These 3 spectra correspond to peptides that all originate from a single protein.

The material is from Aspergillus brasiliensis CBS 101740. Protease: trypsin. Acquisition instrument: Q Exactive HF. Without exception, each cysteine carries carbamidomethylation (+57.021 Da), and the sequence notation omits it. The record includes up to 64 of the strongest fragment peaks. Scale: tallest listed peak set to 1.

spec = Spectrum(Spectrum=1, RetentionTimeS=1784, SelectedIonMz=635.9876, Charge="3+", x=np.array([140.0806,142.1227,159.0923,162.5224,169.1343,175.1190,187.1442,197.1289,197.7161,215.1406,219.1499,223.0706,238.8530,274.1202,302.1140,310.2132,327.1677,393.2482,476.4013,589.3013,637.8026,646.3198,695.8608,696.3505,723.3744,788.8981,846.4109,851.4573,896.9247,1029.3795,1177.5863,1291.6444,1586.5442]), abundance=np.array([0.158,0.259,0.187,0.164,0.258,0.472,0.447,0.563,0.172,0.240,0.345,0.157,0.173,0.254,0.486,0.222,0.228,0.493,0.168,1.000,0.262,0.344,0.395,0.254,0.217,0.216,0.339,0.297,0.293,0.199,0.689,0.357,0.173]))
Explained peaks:
175.1190: y1
723.3744: y6
851.4573: y7
1177.5863: y10
589.3013: y10^2
1291.6444: y11
646.3198: y11^2
695.8608: y12^2
788.8981: y13^2
846.4109: y14^2
896.9247: y15^2
215.1406: b2
637.8026: y11-NH3^2
197.1289: b2-H2O
187.1442: a2
274.1202: int(DW-CO)
302.1140: int(DW)
159.0923: W immonium
Leading candidate: ITDWVNPNDKSGEFKR, probability 0.99

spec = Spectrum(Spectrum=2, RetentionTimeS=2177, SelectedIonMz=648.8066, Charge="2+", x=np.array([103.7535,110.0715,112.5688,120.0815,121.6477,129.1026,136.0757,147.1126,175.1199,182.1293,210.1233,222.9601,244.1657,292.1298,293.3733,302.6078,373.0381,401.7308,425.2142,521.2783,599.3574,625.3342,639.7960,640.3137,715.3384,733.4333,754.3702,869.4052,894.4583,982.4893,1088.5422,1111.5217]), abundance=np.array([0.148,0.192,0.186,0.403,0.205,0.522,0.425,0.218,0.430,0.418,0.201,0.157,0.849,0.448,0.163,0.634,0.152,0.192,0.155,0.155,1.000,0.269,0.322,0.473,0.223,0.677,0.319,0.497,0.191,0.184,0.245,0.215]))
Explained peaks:
175.1199: y1
425.2142: y3
625.3342: y5
754.3702: y6
869.4052: y7
982.4893: y8
521.2783: y4-NH3
136.0757: Y immonium
Leading candidate: QGEIDESLYSR, probability 0.99

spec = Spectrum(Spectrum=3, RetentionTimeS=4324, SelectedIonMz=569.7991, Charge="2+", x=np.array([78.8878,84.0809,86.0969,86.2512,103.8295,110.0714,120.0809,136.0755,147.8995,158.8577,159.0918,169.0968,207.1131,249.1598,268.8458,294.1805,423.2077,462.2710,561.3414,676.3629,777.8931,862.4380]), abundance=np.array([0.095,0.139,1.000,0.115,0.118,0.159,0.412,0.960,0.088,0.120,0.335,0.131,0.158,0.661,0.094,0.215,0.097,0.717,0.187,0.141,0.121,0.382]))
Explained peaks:
294.1805: y2
462.2710: y4
561.3414: y5
676.3629: y6
862.4380: y7
423.2077: y7-NH3^2
249.1598: a2
169.0968: int(PA)
84.0809: K-NH3 immonium
86.0969: L/I immonium
120.0809: F immonium
136.0755: Y immonium
159.0918: W immonium
Leading candidate: LYWDVPAFK, probability 0.99

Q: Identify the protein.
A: Glutathione S-transferase omega-like 2 (ASPBRDRAFT_59296, A0A1L9U5A7).

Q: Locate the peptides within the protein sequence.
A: QGEIDESLYSR (15-25), ITDWVNPNDKSGEFKR (1120-1135), LYWDVPAFK (1393-1401).

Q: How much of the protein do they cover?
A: 36 of its 1447 residues (2%).